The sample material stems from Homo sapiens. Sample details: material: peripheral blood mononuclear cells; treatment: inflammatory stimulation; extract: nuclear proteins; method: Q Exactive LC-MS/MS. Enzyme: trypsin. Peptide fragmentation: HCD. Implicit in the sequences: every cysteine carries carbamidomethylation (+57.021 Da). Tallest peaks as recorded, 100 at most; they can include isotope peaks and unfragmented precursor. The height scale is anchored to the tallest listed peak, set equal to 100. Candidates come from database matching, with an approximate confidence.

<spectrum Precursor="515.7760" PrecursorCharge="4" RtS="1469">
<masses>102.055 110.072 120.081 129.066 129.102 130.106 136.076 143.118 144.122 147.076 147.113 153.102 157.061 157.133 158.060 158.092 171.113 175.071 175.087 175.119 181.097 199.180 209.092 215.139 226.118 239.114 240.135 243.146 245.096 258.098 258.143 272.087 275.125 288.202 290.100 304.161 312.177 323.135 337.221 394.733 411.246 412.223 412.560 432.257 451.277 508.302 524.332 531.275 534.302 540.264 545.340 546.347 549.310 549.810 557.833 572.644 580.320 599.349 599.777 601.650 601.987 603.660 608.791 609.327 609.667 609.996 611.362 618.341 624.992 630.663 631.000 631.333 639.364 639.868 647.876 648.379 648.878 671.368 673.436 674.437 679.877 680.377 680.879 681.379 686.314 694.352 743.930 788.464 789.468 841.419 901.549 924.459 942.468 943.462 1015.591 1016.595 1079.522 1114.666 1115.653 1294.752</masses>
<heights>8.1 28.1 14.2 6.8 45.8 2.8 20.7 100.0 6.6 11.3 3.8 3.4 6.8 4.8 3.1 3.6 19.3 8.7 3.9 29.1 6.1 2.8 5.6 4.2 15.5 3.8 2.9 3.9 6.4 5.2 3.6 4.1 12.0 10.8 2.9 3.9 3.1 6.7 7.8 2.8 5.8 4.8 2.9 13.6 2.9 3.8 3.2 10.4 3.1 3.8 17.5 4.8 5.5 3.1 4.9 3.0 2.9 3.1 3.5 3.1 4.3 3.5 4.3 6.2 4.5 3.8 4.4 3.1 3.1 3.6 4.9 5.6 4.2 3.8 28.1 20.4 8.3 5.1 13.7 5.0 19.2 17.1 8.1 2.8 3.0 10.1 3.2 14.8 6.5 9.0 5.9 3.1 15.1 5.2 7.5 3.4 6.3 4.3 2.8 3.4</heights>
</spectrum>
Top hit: GLSSDNKPM[Oxidation]VNLDKLKER
Estimated probability: 99%
Alternative assignments: n/a
PTMs: oxidation on M9 | Formula: C86H150N26O30S | Theoretical neutral mass: 2059.0732 Da | Error: +0.8 ppm | Intensity explained: 58% | Protein's organism: Homo sapiens | Observed mass: 2059.075 Da | Stretches of unproven order: G1-L2, P8-M9
Annotation: 102.055 (E immonium) | 143.118 (a2+) | 144.122 (a2+ isotope) | 147.076 (int(SS-CO)) | 153.102 (b2-H2O+) | 157.061 (int(SS-H2O)) | 158.092 (y1-NH3+) | 171.113 (b2+) | 175.071 (int(SS)) | 175.119 (y1+) | 240.135 (b3-H2O+) | 243.146 (int(NK)) | 245.096 (int(PM[Oxidation])) | 258.143 (b3+) | 272.087 (int(SSD-H2O)) | 290.100 (int(SSD)) | 304.161 (y2+) | 337.221 (y5++) | 394.733 (y6++) | 432.257 (y3+) | 451.277 (y7++) | 508.302 (y8++) | 534.302 (y13+++) | 545.340 (y4+) | 546.347 (y4+ isotope) | 557.833 (y9++) | 572.644 (y14+++) | 601.650 (y15+++) | 601.987 (y15+++ isotope) | 630.663 (y16+++) | 631.000 (y16+++ isotope) | 631.333 (y16+++ 2nd isotope) | 647.876 (y11-CH4SO++) | 648.379 (y11-CH4SO++ isotope) | 648.878 (y11-CH4SO++ 2nd isotope) | 671.368 (y11-NH3++) | 673.436 (y5+) | 674.437 (y5+ isotope) | 679.877 (y11++) | 680.377 (y11++ isotope) | 680.879 (y11++ 2nd isotope) | 681.379 (y11++ 3rd isotope) | 686.314 (int(PM[Oxidation]VNLD)) | 743.930 (y12++) | 788.464 (y6+) | 789.468 (y6+ isotope) | 901.549 (y7+) | 1015.591 (y8+) | 1016.595 (y8+ isotope) | 1114.666 (y9+) | 1294.752 (y11-CH4SO+)